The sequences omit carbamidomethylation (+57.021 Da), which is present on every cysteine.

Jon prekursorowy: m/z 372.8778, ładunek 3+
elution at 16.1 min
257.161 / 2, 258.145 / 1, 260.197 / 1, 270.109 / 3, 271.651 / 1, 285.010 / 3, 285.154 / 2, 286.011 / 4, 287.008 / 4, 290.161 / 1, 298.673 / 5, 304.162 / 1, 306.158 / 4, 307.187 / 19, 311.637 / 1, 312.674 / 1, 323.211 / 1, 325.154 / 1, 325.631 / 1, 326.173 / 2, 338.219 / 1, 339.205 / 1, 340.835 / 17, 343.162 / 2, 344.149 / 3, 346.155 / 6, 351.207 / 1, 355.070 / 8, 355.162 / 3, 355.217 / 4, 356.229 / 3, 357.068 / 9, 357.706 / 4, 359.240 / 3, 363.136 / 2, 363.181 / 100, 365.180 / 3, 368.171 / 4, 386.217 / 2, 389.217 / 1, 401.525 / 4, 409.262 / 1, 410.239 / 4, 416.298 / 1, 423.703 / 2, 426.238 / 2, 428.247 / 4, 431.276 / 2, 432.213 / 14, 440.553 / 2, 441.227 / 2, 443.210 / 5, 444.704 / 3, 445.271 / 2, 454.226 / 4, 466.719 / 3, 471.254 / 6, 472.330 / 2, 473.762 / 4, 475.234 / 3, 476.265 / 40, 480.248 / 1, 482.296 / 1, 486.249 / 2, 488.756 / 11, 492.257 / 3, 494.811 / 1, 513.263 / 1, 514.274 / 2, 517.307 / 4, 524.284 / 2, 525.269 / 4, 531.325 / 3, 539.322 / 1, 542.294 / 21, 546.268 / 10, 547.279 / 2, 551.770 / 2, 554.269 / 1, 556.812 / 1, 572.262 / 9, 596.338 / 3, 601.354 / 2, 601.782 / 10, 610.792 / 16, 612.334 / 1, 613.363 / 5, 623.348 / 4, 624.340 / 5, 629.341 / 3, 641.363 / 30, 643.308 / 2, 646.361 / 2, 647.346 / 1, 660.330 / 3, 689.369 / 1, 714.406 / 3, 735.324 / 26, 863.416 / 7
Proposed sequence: GLKENVIMGR, 98%
Modified residues: none; Chemical formula: C47H85N15O14S; Calculated monoisotopic mass: 1115.6121 Da; Precursor mass error: -0.5 ppm; Backbone bonds with an ion: 5 of 9; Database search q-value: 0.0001; Source protein: DNA-directed RNA polymerase subunit beta' (rpoC, Q1D7U2); Position in protein: 1337-1346; Organism: Myxococcus xanthus; Precursor neutral mass: 1115.612 Da
Peak labels: y3 +MGR 363.18, y4 +I 476.27, y8^2 473.76, b4 428.25, b5 +N 542.29, b5^2 271.65, b6 +V 641.36, y3-17 346.16, b4-18 410.24, b5-18 524.28, b5-17 525.27, b6-18 623.35, b6-17 624.34, b6-17^2 312.67, a6 613.36, int. KE 258.15, int. ENV 343.16, int. KENV 471.25

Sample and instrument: Source organism: Myxococcus xanthus DK 1622. The sample: strain: DK1622 background; material: cells. Protease for the digest: trypsin. Recorded with HCD fragmentation (instrument: Orbitrap Exploris 480).